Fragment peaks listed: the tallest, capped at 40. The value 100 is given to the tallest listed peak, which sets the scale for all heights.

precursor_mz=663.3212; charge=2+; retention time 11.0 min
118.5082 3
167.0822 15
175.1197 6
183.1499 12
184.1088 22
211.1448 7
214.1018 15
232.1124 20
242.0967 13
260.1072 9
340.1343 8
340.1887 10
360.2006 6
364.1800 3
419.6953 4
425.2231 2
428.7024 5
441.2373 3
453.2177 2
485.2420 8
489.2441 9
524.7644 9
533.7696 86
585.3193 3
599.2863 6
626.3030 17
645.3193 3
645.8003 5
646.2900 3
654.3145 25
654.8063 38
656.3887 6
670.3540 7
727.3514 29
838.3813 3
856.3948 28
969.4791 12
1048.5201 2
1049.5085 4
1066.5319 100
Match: QMPLETHENAR
Probability correct: 99%
Chemical formula: C54H88N18O19S
Monoisotopic mass: 1324.6194 Da
Precursor mass error: +6.4 ppm
Bond coverage: 8 of 10
Source protein: DSBA-like thioredoxin domain protein (DVU_0034, Q72G27)
Order not fixed by the main ion series: Q1-M2, N9-A10
Annotation: {"y1": 175.1197, "PL-CO internal": 183.1499, "PL internal": 211.1448, "a2": 232.1124, "b2-H2O": 242.0967, "b2": 260.1072, "b3-NH3": 340.1343, "PLE internal": 340.1887, "y3": 360.2006, "y6^2": 364.1800, "y7-H2O^2": 419.6953, "y7^2": 428.7024, "PLET internal": 441.2373, "b4-NH3": 453.2177, "y8^2": 485.2420, "y4": 489.2441, "y9-H2O^2": 524.7644, "y9^2": 533.7696, "b5": 599.2863, "y5": 626.3030, "precursor-H2O^2": 654.3145, "precursor-NH3^2": 654.8063, "y6": 727.3514, "y7-H2O": 838.3813, "y7": 856.3948, "y8": 969.4791, "y9-H2O": 1048.5201, "y9-NH3": 1049.5085, "y9": 1066.5319}

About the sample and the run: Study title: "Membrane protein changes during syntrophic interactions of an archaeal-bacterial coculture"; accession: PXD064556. Species in the dataset: Nitratidesulfovibrio vulgaris str. Hildenborough and Methanococcus maripaludis S2. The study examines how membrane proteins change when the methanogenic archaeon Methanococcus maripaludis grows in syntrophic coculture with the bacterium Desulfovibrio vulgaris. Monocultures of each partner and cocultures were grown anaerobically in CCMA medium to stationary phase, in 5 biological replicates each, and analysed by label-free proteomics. Recorded for this sample: material: whole cells; medium: CCMA medium, anaerobic, 37 °C; time: stationary phase. The peptides come from proteins digested with trypsin. The fragmentation method was HCD, and the measurements were made on Orbitrap Exploris 480.